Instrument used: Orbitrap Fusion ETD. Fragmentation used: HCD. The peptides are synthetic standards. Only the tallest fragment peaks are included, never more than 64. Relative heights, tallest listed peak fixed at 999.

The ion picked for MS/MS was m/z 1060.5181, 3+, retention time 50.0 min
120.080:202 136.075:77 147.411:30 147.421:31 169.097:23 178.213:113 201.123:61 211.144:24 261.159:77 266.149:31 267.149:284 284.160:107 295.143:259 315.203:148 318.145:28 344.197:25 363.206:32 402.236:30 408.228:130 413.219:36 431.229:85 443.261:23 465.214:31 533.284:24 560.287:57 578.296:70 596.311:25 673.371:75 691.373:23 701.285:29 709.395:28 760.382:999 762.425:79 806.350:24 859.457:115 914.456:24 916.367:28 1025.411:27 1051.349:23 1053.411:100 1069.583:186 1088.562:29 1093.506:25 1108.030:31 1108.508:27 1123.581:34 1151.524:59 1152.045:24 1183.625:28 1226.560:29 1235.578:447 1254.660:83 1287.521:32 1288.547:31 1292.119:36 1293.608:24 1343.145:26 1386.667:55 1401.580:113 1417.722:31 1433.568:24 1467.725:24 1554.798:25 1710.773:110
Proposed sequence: FFLSTLPASGEC[Carbamidomethyl]QWHYANPLVPSSSSPAK picked at isotope +1 (90%)
Modified residues: carbamidomethylation on C12
Calculated monoisotopic mass: 3177.5230 Da
Observed mass: 3178.532 Da (M+1 peak)
Peak assignments: y3 315.203; y4 402.236; y8 760.382; y9 859.457; y11 1069.583; y12 1183.625; y13 1254.660; y14 1417.722; y15 1554.798; y20^2 1108.030; y21^2 1151.524; y23^2 1235.578; y24^2 1292.119; b2 295.143; b3 408.228; b5 596.311; b6 709.395; y2-17 201.123; y23-18^2 1226.560; b5-18 578.296; b6-18 691.373; b20-17^2 1152.045; b23-17^2 1293.608; a2 267.149; int. PA 169.097; int. LP 211.144; int. FL 261.159; int. VPS-18 266.149; int. VPS 284.160; Imm-F 120.080; Imm-Y 136.075